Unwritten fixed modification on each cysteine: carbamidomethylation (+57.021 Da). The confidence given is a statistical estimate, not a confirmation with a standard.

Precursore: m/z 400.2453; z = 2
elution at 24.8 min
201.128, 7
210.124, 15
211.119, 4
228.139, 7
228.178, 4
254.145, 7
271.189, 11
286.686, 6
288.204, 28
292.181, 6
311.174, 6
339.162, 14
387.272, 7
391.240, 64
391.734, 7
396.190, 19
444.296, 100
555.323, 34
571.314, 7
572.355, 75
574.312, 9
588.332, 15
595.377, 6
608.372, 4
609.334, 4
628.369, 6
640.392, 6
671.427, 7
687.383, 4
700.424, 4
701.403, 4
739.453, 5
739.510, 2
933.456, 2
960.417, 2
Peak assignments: 288.20 is y2 +LR; 387.27 is y3 +V; 444.30 is y4 +G; 572.36 is y5 +Q; 671.43 is y6 +V; 228.14 is b2 +QV; 555.32 is y5-NH3; 210.12 is b2-H2O; 396.19 is b4-NH3; 391.24 is prec-H2O^2+; 391.73 is prec-NH3^2+
Candidate: QVQGVLR (very high, 99%)
Calculated monoisotopic mass: 798.4712 Da
Matched intensity: 72%
Bond coverage: 5 of 6
Neutral mass: 798.476 Da

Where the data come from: Taxon: Oncorhynchus mykiss. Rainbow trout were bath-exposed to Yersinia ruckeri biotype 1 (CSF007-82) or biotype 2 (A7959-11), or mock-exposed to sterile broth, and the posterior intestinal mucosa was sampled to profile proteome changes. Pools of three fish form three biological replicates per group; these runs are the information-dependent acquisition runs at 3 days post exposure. Proteins were cut into peptides with trypsin. Measurements were performed with TripleTOF 5600 as the instrument.